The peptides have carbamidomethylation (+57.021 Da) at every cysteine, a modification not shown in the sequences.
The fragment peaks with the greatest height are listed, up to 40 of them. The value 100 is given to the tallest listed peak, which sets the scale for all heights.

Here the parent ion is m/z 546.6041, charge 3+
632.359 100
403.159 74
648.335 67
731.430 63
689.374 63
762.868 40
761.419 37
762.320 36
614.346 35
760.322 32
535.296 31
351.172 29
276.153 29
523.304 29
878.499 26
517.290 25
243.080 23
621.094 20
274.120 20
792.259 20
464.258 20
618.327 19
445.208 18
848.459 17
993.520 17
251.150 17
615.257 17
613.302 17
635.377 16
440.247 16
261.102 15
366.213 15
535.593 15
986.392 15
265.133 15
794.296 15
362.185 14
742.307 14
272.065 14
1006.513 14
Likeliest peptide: LCELEDFVEDLKK (very high, 99%)
PTMs: only the fixed ones
Monoisotopic mass: 1636.8018 Da
Error: -6.9 ppm
Matched intensity: 41%
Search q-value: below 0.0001
Organism: Homo sapiens
Marked peaks:
- 274.120: b2
- 366.213: y6++
- 403.159: b3
- 614.346: y5-H2O
- 618.327: y10++
- 632.359: y5
- 731.430: y6
- 742.307: b6-H2O
- 760.322: b6
- 762.868: y12++
- 878.499: y7
- 993.520: y8
Likely co-fragmented peptide: NVHLAPGWLMQLEK (3+), giving y2 276.153, b4 464.258, b5 535.296, y5 648.335, b7 689.374, y6 761.419

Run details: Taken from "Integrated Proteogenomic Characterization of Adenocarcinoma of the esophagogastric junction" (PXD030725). The sample under study is from Homo sapiens. The sample: material: esophagogastric junction tissue. Digestion protease: trypsin. Instrument | autoflex.